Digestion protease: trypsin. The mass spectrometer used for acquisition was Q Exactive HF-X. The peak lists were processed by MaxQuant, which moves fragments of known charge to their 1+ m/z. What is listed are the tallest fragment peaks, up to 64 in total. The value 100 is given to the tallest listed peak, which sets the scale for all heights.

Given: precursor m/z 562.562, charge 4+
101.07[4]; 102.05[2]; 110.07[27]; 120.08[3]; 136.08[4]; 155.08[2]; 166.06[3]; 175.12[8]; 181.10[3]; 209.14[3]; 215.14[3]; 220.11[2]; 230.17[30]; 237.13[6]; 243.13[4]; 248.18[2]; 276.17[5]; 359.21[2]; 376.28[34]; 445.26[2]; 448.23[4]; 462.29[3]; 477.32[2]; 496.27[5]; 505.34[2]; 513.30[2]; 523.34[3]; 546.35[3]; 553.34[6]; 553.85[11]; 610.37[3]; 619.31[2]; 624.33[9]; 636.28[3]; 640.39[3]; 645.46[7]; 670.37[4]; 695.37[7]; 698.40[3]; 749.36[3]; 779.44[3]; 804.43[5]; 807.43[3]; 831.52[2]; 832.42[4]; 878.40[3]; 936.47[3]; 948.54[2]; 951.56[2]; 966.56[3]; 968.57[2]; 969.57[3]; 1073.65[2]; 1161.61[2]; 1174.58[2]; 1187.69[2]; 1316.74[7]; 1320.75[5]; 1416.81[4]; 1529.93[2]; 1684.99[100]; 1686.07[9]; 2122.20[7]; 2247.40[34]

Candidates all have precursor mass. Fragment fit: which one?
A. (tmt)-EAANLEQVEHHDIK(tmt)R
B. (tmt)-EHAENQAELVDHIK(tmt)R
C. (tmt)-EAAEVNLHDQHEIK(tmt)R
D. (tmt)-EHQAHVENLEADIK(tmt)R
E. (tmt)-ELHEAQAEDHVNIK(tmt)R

D
Looking at matched b and y ions, we get 3 for A, 4 for B, 3 for C, 12 for D and 3 for E.

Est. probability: 99%
Fragment matches:
230.17 → tag ion
110.07 → H immonium
624.33 → b3
175.12 → y1
1316.74 → y9
695.37 → b4
645.46 → y3
804.43 → a5
496.27 → b2
832.42 → b5
101.07 → Q immonium
831.52 → y5
1073.65 → y7
1187.69 → y8
102.05 → E immonium
359.21 → b1
1174.58 → b8